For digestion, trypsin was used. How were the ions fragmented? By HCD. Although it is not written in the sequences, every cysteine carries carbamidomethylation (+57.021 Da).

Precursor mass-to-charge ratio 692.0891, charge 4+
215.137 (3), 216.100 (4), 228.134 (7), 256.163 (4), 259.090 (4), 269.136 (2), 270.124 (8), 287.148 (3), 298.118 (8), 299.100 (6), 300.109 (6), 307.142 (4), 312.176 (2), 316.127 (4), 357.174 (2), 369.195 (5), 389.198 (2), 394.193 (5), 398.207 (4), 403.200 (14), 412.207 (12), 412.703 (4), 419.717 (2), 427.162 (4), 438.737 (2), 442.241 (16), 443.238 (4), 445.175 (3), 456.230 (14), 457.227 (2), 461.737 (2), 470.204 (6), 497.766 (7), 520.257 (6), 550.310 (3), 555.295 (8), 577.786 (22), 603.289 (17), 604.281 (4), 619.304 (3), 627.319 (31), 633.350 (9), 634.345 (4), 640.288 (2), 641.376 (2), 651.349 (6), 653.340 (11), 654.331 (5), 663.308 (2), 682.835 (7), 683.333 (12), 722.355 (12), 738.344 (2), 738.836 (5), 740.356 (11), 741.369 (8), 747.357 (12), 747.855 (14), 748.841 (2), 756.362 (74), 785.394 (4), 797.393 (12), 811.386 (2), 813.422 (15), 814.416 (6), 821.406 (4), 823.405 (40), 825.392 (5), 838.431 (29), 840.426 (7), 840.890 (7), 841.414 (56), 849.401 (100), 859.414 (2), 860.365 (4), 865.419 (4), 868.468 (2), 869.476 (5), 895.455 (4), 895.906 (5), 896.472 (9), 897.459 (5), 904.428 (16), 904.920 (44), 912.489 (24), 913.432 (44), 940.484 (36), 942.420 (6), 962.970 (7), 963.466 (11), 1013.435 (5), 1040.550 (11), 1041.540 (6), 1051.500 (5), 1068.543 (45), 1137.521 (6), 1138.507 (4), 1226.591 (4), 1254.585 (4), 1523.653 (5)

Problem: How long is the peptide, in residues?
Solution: 22 residues long.

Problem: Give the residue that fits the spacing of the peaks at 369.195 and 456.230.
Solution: The step is 87.035; serine (S) has residue mass 87.032 and matches it.

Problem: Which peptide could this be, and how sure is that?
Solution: [Carbamyl]-EIRPNSTVQWEEVCRPWVSGHR
Match confidence: confident

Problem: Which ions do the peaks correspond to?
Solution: 228.13 is internal VQ; 259.09 is internal EE; 298.12 is internal WE-H2O; 312.18 is y2; 316.13 is internal WE; 369.20 is y3; 412.21 is b7-H2O 2+; 412.70 is b7-NH3 2+; 419.72 is y7 2+; 427.16 is internal WEE-H2O; 442.24 is b3; 445.18 is internal WEE; 456.23 is y4; 461.74 is b8-H2O 2+; 497.77 is y8 2+; 555.30 is y5; 577.79 is y9 2+; 619.30 is b10-NH3 2+; 627.32 is y10 2+; 653.34 is b5; 682.84 is y11-H2O 2+; 683.33 is b11-H2O 2+; 722.36 is b6-H2O; 741.37 is y6; 747.36 is y12-H2O 2+; 747.86 is b12-H2O 2+; 756.36 is y12 2+; 797.39 is b13-H2O 2+; 813.42 is a7; 821.41 is y7-NH3; 823.41 is b7-H2O; 838.43 is y7; 840.89 is y13-NH3 2+; 841.41 is b7; 849.40 is y13 2+; 904.43 is y14-H2O 2+; 904.92 is y14-NH3 2+; 912.49 is a8; 913.43 is y14 2+; 940.48 is b8; 962.97 is y15 2+; 963.47 is y15 2+ isotope; 1040.55 is a9; 1068.54 is b9